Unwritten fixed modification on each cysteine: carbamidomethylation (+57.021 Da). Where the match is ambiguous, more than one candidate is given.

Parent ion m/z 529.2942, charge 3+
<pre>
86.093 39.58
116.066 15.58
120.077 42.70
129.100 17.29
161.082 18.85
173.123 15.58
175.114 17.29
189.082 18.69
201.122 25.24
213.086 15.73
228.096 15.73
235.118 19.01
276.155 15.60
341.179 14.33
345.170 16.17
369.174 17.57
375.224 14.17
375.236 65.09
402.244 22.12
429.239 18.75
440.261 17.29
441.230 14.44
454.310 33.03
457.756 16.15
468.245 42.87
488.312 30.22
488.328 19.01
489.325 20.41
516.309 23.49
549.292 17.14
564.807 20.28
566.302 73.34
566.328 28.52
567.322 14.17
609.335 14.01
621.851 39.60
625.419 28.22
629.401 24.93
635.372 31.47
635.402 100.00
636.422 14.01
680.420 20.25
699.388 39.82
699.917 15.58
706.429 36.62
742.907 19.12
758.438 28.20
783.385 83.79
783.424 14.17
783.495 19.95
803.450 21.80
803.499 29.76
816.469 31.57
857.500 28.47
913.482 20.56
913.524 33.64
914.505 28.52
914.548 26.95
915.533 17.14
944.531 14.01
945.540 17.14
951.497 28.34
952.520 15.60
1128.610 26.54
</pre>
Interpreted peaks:
783.385	b8
375.236	y3
468.245	b5
706.429	y6
488.312	y4
951.497	b10
402.244	y7^2+
369.174	b4
129.100	a2
567.322	b6
Proposed peptides:
- VGPDVVTDPAFLVTR	0.99
Modifications: none; Elemental formula: C72H116N18O22; Intensity explained: 21%; Source protein: U3 small nucleolar ribonucleoprotein protein IMP3 (IMP3, Q9NV31); Precursor neutral mass: 1584.861 Da; Residues whose order the peaks leave open: V1-D4, T7-D8, V13-R15

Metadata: The sample was sourced from Homo sapiens. Conditions of this sample: strain: 414C2 induced pluripotent stem cell line; material: cells. Digestion of the proteins employed trypsin. The data come from TripleTOF 5600.